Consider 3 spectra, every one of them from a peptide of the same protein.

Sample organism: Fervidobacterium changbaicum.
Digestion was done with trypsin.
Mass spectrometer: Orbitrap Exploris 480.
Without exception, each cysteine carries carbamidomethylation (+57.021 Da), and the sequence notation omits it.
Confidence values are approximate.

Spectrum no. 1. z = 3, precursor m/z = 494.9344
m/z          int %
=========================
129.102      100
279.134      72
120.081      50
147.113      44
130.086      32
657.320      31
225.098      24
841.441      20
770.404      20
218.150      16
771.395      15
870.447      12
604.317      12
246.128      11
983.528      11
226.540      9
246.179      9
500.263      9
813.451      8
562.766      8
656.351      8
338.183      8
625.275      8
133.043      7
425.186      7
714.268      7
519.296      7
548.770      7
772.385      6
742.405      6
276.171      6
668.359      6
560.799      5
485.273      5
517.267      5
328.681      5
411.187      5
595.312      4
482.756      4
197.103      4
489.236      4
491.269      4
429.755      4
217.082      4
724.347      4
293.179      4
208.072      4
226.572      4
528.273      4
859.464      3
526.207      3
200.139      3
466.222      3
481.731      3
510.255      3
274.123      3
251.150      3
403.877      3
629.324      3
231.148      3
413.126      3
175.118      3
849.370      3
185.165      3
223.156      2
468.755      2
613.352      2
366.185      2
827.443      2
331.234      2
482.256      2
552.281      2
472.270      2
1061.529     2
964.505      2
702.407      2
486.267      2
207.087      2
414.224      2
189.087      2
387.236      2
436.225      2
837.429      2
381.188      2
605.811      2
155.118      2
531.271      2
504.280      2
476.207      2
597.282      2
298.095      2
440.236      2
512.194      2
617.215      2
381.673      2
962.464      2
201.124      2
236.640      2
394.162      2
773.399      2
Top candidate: FKSHIVDHCIVK
Confidence in the match: very high, 99%
Assigned peaks:
120.081 → imm. F
129.102 → y1-H2O
130.086 → y1-NH3
133.043 → imm. C(cam)
147.113 → y1
246.179 → y2
276.171 → b2
328.681 → y5++
338.183 → int. SHI
413.126 → int. DHC
414.224 → b7++
472.270 → a4
482.256 → b4-H2O
482.756 → b8++
500.263 → b4
512.194 → int. VDHC
519.296 → y4
526.207 → int. DHCI
552.281 → y9-NH3++
560.799 → y9++
562.766 → b9++
595.312 → y10-H2O++
604.317 → y10++
613.352 → b5
656.351 → y5
668.359 → y11++
771.395 → y6
827.443 → b7
870.447 → y7
964.505 → b8
983.528 → y8

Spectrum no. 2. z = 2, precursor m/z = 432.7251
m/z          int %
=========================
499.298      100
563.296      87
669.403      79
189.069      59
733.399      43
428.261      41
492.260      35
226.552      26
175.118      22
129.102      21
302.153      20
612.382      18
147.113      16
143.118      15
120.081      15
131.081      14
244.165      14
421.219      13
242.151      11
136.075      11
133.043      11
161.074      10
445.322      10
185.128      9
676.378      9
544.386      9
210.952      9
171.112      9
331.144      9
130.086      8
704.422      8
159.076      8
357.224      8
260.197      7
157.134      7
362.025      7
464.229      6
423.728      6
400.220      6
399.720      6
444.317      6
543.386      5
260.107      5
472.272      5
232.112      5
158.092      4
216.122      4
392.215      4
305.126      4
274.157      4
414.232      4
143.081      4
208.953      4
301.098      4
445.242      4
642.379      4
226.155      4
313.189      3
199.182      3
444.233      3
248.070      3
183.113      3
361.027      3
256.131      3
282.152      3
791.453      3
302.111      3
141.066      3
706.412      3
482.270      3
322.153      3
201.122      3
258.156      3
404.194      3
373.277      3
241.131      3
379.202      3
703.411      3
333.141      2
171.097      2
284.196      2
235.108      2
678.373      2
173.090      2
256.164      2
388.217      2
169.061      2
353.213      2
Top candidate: MGIAAVM(ox)R
Confidence in the match: very high, 99%
Assigned peaks:
158.092 → y1-NH3
161.074 → a2
175.118 → y1
189.069 → b2
242.151 → int. GIA
256.164 → int. IAA
258.156 → y2-CH4SO
274.157 → a3
282.152 → y5++
302.153 → b3
305.126 → y2-NH3
322.153 → y2
357.224 → y3-CH4SO
404.194 → y3-NH3
421.219 → y3
428.261 → y4-CH4SO
444.233 → b5
492.260 → y4
499.298 → y5-CH4SO
563.296 → y5
612.382 → y6-CH4SO
669.403 → y7-CH4SO
676.378 → y6
733.399 → y7

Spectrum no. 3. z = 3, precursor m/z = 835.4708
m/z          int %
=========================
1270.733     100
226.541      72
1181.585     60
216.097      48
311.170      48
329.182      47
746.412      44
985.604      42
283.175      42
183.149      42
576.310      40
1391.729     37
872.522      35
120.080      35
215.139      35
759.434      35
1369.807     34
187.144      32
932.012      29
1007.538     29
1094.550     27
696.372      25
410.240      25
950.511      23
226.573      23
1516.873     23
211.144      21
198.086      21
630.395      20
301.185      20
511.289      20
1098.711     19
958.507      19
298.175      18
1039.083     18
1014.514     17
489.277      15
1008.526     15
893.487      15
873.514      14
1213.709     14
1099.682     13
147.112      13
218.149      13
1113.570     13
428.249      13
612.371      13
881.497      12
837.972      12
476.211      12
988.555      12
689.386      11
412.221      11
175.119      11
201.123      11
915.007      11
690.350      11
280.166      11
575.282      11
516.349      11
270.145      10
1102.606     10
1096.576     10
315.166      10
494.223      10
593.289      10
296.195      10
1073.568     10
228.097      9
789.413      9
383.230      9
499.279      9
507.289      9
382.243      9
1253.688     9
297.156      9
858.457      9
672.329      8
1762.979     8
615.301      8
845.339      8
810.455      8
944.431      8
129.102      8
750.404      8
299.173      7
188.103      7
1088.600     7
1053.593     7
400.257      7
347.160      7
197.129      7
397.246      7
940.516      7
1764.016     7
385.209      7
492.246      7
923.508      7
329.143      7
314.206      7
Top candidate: GGTLVTITSGTFVGDILIENGKIAK
Confidence in the match: very high, 99%
Assigned peaks:
120.080 → imm. F
129.102 → y1-H2O
147.112 → y1
188.103 → a3
198.086 → b3-H2O
201.123 → y2-NH3
216.097 → b3
218.149 → y2
301.185 → a4
311.170 → b4-H2O
314.206 → y3-NH3
329.182 → b4
385.209 → int. VGDI
400.257 → a5
410.240 → b5-H2O
428.249 → b5
511.289 → b6-H2O
516.349 → y5
630.395 → y6
759.434 → y7
837.972 → y16++
872.522 → y8
881.497 → y17++
923.508 → y18-NH3++
932.012 → y18++
985.604 → y9
988.555 → y19++
1039.083 → y20++
1088.600 → y21++
1213.709 → y11
1270.733 → y12
1369.807 → y13
1516.873 → y14

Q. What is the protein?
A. Amidohydrolase (CBS1_09760, A0ABX5QU55).

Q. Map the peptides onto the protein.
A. GGTLVTITSGTFVGDILIENGKIAK (7-31), FKSHIVDHCIVK (131-142), MGIAAVMR (170-177).

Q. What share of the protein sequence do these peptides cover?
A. 11% coverage, from 45 of 395 residues.